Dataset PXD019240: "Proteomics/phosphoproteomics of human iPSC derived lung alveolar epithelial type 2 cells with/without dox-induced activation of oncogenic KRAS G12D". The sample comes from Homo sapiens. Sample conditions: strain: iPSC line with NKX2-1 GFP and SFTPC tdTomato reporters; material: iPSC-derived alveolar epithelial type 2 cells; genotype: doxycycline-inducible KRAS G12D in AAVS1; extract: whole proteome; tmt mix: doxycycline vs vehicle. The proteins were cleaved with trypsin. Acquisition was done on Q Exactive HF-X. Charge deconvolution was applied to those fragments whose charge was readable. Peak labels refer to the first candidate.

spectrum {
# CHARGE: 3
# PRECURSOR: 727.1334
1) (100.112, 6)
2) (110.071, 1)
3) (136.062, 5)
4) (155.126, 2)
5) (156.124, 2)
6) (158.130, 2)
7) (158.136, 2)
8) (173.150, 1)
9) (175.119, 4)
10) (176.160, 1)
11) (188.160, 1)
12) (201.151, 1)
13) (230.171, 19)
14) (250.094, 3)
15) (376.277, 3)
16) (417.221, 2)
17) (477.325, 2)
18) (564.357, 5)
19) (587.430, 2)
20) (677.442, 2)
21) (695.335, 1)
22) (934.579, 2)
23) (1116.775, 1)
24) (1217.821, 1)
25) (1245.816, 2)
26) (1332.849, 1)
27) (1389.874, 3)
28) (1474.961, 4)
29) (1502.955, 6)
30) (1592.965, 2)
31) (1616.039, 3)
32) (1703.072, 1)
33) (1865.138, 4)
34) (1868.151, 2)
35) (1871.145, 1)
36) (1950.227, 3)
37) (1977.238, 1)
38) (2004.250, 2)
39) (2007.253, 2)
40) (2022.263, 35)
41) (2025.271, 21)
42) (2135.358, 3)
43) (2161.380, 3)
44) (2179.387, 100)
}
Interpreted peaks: 376.277 is y1; 477.325 is y2; 564.357 is y3; 677.442 is y4; 934.579 is y7; 1592.965 is y11; 587.430 is b1; 1116.775 is b4; 1245.816 is b5; 1332.849 is b6; 1389.874 is b7; 1502.955 is b8; 1616.039 is b9; 1703.072 is b10; 1217.821 is a5; 1474.961 is a8; 2179.387 is p; 230.171 is tag ion
Possible identities:
- (+229.16)-K(+229.16)ATK(+229.16)ESGLISTK(+229.16) 90%
Modifications: a TMT 6/10/11-plex tag on the N-terminus, a TMT 6/10/11-plex tag on K1, a TMT 6/10/11-plex tag on K4 and a TMT 6/10/11-plex tag on K12
Calculated mass: 2178.3759 Da
Mass error: +1.1 ppm
Protein: p21-activated protein kinase-interacting protein 1 (PAK1IP1, Q9NWT1)
Location: 360-371
Protein's organism: Homo sapiens
Neutral mass: 2178.378 Da
Residues the ladder does not order: A2-K4